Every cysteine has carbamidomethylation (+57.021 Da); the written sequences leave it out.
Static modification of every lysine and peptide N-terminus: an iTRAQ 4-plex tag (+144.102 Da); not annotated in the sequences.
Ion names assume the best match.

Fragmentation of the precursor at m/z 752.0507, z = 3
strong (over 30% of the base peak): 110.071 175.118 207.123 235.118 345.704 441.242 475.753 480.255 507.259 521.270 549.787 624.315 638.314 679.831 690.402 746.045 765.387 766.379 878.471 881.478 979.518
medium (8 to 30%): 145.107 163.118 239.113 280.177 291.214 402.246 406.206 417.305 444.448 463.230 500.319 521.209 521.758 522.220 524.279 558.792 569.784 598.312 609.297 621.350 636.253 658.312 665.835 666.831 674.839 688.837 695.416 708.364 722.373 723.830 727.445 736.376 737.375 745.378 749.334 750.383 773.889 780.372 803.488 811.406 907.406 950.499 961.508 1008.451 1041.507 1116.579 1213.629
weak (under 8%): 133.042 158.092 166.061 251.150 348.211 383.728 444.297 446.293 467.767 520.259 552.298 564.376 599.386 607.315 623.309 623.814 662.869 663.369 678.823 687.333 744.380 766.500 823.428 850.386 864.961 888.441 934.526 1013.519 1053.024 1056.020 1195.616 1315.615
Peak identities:
110.071 → imm H
133.042 → imm C(cam)
145.107 → whole tag
158.092 → y1-NH3
175.118 → y1
207.123 → int(PH-CO)
235.118 → int(PH)
239.113 → int(HT)
348.211 → b3^2+
383.728 → b4^2+
417.305 → b1
441.242 → b5^2+
463.230 → y4-NH3
480.255 → y4
549.787 → y10-H2O^2+
558.792 → y10^2+
564.376 → b2
569.784 → b7^2+
598.312 → y11-H2O^2+
607.315 → y11^2+
609.297 → y5
638.314 → b8^2+
678.823 → y12-NH3^2+
679.831 → b9-H2O^2+
687.333 → y12^2+
688.837 → b9^2+
695.416 → b3
708.364 → y6
736.376 → b10-H2O^2+
745.378 → b10^2+
746.045 → prec-H2O^3+
765.387 → y7
766.379 → y7 M+1
773.889 → b11^2+
780.372 → y14^2+
823.428 → b12^2+
878.471 → y8
881.478 → b5
979.518 → y9
1013.519 → a6
1041.507 → b6
1116.579 → y10
1195.616 → y11-H2O
1213.629 → y11
Matches:
1) KFMADCPHTIGVEFGTR 0.99
Theoretical neutral mass: 2253.1278 Da | Cleavages seen: 14 of 16 | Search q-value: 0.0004 | Residues whose order the peaks leave open: F14-T16

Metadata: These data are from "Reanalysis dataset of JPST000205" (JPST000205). The sample was taken from Homo sapiens. Quantitative proteomics comparing a metastatic clone of the colorectal cancer cell line HCT116 with its non-metastatic parent clone. Samples were iTRAQ 4-plex labelled (metastatic: 116/117. Sample conditions: strain: HCT116; material: cells; health: colorectal cancer; itraq mix: metastatic clone (116, 117) vs non-metastatic parent clone (114, 115). Protein cleavage by trypsin. Analysis was carried out on LTQ Orbitrap Velos.